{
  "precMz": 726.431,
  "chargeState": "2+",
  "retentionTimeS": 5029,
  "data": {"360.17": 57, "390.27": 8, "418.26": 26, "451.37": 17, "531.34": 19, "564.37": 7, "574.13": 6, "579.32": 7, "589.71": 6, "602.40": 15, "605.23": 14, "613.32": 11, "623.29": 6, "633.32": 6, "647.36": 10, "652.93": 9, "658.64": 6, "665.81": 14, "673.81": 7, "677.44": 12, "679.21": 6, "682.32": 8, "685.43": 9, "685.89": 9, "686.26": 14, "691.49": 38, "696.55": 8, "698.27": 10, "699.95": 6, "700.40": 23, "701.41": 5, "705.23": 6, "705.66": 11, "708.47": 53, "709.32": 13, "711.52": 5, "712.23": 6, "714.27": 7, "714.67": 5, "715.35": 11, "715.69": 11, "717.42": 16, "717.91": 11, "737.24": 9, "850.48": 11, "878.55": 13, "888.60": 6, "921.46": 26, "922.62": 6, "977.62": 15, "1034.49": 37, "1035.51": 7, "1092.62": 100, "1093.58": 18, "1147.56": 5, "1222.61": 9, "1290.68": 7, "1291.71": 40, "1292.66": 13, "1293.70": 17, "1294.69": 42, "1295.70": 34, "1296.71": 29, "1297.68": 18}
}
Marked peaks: y3 +GQR 360.17 | y5 +VD 574.13 | y6 +Y 737.24 | y7 +L 850.48 | y8 +A 921.46 | y9 +I 1034.49 | b1 +[+304.2071]-L 418.26 | b2 +I 531.34 | b3 +A 602.40 | b4 +L 715.35 | b5 +Y 878.55 | b6 +V 977.62 | b7 +D 1092.62 | a1 390.27 | parent-H2O++ 717.42 | y8 iso1 922.62 | y9 iso1 1035.51 | b7 iso1 1093.58
Candidate: [+304.2071]-LIALYVDGQR
Confidence: 99%
Mods: a TMTpro tag on the N-terminus | Chemical formula: C60[13C]7H111N15[15N]2O18 | Explained intensity: 39% | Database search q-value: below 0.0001 | Protein: DNA integrity scanning protein DisA (disA, A0A291QDF0) | Taxon: Streptomyces formicae

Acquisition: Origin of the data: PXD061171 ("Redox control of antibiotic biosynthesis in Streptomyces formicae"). The sample derives from Streptomyces formicae. Recorded for this sample: material: whole-cell biomass; medium: SFM agar; time: 5 days growth. enzyme=trypsin. Instrument used: Orbitrap Eclipse. Fragmentation used: CID. Fragment tolerance: 0.5 m/z.